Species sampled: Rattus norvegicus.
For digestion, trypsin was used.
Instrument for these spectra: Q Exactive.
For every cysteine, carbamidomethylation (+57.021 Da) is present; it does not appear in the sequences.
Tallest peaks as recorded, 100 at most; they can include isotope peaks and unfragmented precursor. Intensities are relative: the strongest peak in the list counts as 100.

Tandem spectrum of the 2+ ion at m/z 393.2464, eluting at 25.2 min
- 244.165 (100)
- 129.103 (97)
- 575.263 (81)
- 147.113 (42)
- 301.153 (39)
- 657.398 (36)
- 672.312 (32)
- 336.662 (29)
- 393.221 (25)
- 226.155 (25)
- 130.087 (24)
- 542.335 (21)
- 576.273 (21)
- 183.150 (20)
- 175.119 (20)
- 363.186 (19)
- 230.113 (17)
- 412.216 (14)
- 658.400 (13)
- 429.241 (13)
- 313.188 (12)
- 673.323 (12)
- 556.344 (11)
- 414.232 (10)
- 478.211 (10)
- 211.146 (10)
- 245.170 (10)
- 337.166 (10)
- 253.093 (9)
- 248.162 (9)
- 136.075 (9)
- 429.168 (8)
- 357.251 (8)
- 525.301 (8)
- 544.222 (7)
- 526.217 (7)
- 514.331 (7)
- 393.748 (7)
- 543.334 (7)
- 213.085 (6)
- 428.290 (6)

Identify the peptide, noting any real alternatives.
KTQALPK
Est. probability: 0.99
Other possibilities: none close

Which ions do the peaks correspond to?
244.165 y2, 129.103 y1-H2O, 147.113 y1, 301.153 int TQA, 657.398 y6, 226.155 y2-H2O, 130.087 y1-NH3, 542.335 b5, 412.216 b4-NH3, 658.400 y6 isotope, 429.241 b4, 313.188 int QAL, 556.344 y5, 245.170 y2 isotope, 357.251 y3, 525.301 b5-NH3, 543.334 b5 isotope, 428.290 y4

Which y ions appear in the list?
y1, y2, y3, y4, y5 and y6.

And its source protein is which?
Adenosine kinase (Adk, Q64640), residues 263 to 269.